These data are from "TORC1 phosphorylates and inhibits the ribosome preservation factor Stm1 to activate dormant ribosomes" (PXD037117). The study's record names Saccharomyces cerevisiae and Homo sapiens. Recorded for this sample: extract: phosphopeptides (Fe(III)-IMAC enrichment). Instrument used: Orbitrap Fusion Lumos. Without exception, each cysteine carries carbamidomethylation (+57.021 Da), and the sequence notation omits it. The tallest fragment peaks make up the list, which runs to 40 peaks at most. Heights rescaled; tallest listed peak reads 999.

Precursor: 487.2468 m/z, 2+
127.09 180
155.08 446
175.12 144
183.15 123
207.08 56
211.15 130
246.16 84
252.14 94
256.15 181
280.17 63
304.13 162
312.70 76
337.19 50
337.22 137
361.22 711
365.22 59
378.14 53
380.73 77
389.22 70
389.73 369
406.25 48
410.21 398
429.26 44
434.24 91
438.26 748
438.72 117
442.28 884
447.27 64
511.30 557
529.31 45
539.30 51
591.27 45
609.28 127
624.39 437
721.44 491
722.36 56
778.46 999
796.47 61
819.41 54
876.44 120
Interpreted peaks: no ion series assigned
Best match: unknown